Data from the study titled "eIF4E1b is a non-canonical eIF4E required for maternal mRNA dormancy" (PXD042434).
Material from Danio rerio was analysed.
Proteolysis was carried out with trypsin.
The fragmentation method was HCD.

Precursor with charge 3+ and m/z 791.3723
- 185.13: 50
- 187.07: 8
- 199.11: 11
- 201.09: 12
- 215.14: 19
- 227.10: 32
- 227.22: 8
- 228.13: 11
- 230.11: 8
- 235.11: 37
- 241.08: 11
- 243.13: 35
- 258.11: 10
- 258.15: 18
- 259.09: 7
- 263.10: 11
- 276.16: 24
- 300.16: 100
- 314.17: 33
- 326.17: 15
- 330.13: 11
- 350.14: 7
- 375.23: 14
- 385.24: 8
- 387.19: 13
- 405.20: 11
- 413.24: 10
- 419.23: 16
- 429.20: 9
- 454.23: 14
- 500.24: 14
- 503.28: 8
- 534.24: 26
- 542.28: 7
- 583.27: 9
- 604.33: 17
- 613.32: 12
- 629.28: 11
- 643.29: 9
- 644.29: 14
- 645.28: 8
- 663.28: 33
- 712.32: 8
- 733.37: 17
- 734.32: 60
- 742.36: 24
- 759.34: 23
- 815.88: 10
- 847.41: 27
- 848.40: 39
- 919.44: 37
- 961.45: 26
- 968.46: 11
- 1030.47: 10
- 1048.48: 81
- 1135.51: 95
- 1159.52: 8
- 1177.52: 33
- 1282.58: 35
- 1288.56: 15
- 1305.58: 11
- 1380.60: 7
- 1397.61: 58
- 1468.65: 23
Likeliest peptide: IEAVEAEPEVQEEADETQVEK
Estimated confidence: 99%
Lower-ranked matches: none
Modified residues: none; Elemental formula: C99H158N24O43; Precursor mass error: +1.5 ppm; Bonds covered: 17 of 20; Source protein: Nucleolar protein 56 (nop56, Q6DRE5); Residues: 515-535; Organism: Danio rerio; Neutral mass: 2371.095 Da; Residues the ladder does not order: I1-E2, P8-E9, E20-K21
Assigned peaks: 215.14 is a2, 243.13 is b2, 258.15 is y2-H2O, 276.16 is y2, 314.17 is b3, 326.17 is int. PEV, 330.13 is int. EAE, 375.23 is y3, 385.24 is a4, 413.24 is b4, 429.20 is int. EAVE, 454.23 is int. PEVQ, 503.28 is y4, 542.28 is b5, 583.27 is int. PEVQE, 604.33 is y5, 613.32 is b6, 644.29 is y11-H2O++, 712.32 is int. PEVQEE, 733.37 is y6, 742.36 is b7, 815.88 is y14++, 848.40 is y7, 919.44 is y8, 968.46 is b9, 1030.47 is y9-H2O, 1048.48 is y9, 1159.52 is y10-H2O, 1177.52 is y10, 1288.56 is y11-NH3, 1305.58 is y11
Probably mixed in: LADFSSNLAEEEEK, 2+, precursor 791.37. Ions: 185.13 is b2, 300.16 is b3, 405.20 is y3, 534.24 is y4, 663.28 is y5, 734.32 is y6, 847.41 is y7, 961.45 is y8, 1135.51 is y10, 1282.58 is y11, 1397.61 is y12, 1468.65 is y13